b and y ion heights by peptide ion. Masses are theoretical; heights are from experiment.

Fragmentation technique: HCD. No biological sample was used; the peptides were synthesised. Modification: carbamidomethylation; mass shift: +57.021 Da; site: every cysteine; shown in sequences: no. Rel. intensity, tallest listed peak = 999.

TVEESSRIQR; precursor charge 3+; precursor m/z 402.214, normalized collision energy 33
175.119 190 y1
201.123 100 b2
303.178 60 y2
330.201 20 y5(2+)
373.717 180 y6(2+)
416.262 70 y3
438.238 190 y7(2+)
502.760 999 y8(2+)
552.294 200 y9(2+)

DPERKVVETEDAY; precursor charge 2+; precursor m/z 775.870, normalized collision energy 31
182.081 460 y1
213.087 170 b2
253.118 240 y2
342.130 130 b3
363.201 20 b6(2+)
368.145 70 y3
412.735 40 b7(2+)
477.256 110 b8(2+)
497.188 30 y4
498.231 100 b4
527.780 120 b9(2+)
592.301 999 b10(2+)
598.235 50 y5
605.309 90 y10(2+)
626.326 100 b5
649.815 859 b11(2+)
669.830 10 y11(2+)
685.333 260 b12(2+)
718.357 639 y12(2+)
725.394 220 b6
727.278 20 y6
824.462 260 b7
826.346 10 y7
953.505 180 b8
1053.510 10 y9
1054.553 50 b9
1183.595 160 b10
1209.611 20 y10
1298.622 90 b11
1369.659 30 b12

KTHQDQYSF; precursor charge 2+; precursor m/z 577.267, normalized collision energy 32
166.086 869 y1
230.150 70 b2
253.118 999 y2
305.651 50 b5(2+)
367.209 140 b3
369.680 370 b6(2+)
416.182 70 y3
451.212 390 b7(2+)
494.728 380 b8(2+)
610.294 320 b5
738.353 609 b6
901.416 480 b7
924.385 70 y7
988.448 240 b8

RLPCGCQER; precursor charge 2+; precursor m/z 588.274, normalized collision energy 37
175.119 779 y1
270.192 260 b2
453.681 380 y7(2+)
527.276 230 b4
649.272 220 y5
744.328 360 b6
906.356 999 y7
1001.429 330 b8
1019.440 450 y8

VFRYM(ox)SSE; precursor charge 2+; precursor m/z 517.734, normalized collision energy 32
148.060 999 y1
235.092 639 y2
322.124 80 y3
357.176 270 b5(2+)
400.692 80 b6(2+)
403.245 360 b3
566.309 300 b4
713.344 799 b5
788.324 589 y6
800.376 430 b6
887.408 370 b7
935.393 599 y7

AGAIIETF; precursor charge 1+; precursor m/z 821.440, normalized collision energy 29
166.086 40 y1
200.103 110 b3
267.134 220 y2
313.187 999 b4
396.177 60 y3
426.271 599 b5
509.261 160 y4
555.314 490 b6
622.345 30 y5
656.361 340 b7

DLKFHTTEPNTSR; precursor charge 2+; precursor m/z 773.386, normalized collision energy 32
175.119 100 y1
229.118 60 b2
357.213 130 b3
504.282 360 b4
521.749 220 y9(2+)
574.294 519 y5
595.283 150 y10(2+)
641.341 150 b5
659.331 310 y11(2+)
703.337 110 y6
715.873 170 y12(2+)
742.388 90 b6
804.385 400 y7
905.432 769 y8
972.479 60 b8
1042.491 999 y9
1189.560 539 y10

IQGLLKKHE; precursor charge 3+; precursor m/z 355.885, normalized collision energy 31
148.060 311 y1
242.150 82 b2
271.158 33 y4(2+)
285.119 999 y2
299.171 229 b3
327.700 229 y5(2+)
384.242 115 y6(2+)
412.255 131 b4
412.753 540 y7(2+)
413.214 279 y3
476.782 229 y8(2+)
541.309 426 y4
654.393 295 y5
767.477 49 y6
824.499 82 y7

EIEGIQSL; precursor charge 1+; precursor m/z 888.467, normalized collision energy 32
132.102 310 y1
219.134 60 y2
243.134 450 b2
347.193 370 y3
372.177 140 b3
429.198 999 b4
460.277 20 y4
517.298 20 y5
542.282 230 b5
646.341 50 y6
670.341 30 b6
757.373 70 b7

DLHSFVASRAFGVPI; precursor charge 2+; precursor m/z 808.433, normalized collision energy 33
132.102 20 y1
229.155 999 y2
366.177 400 b3
453.209 130 b4
507.262 40 b9(2+)
542.780 60 b10(2+)
600.278 70 b5
616.315 40 b11(2+)
644.825 290 b12(2+)
694.378 160 y13(2+)
699.346 50 b6
846.483 60 y8
917.520 230 y9
1013.516 20 b9
1016.589 190 y10
1084.553 20 b10
1163.657 220 y11
1231.622 20 b11
1250.689 450 y12
1288.643 90 b12
1387.712 250 b13